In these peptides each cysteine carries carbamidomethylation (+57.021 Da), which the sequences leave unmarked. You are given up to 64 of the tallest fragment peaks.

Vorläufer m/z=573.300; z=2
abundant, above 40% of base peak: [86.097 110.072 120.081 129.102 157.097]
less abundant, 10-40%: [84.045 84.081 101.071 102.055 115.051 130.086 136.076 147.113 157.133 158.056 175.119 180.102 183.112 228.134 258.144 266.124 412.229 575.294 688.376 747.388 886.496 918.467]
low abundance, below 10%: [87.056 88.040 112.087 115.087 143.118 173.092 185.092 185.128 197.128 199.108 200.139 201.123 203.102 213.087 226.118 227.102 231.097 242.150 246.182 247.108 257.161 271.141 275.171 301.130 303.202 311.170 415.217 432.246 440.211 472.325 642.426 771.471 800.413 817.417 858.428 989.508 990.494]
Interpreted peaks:
147.113  y1 +K
275.171  y2 +Q
412.229  y3 +H
575.294  y4 +Y
688.376  y5 +L
817.417  y6 +E
918.467  y7 +T
989.508  y8 +A
157.097  b1 +[Carbamyl]-L
228.134  b2 +A
130.086  y1-NH3
257.161  y2-H2O
258.144  y2-NH3
311.170  b3-H2O
440.211  b4-H2O
129.102  a1
200.139  a2
173.092  internal-AT
203.102  internal-TE-CO
213.087  internal-TE-H2O
231.097  internal-TE
266.124  internal-HQ
301.130  internal-YH
415.217  internal-ATEL
84.045  imm E-H2O
84.081  imm K-NH3
86.097  imm L/I
101.071  imm Q
102.055  imm E
110.072  imm H
136.076  imm Y
Assignment: [Carbamyl]-LATELYHQK
Estimated confidence: 99%
Modified residues: carbamylation on the N-terminus | Monoisotopic mass: 1144.5877 Da | Explained intensity: 67% | Precursor neutral mass: 1144.585 Da

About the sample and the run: Sampled organism(s): Homo sapiens. Conditions of this sample: material: lung tissue; clinical group: lung squamous cell carcinoma tumor; method: label-free LC-MS/MS, Q Exactive, basic reversed-phase fractionation; fraction: bRPLC fraction 10. The proteins were cleaved with trypsin. Fragmentation mode: HCD.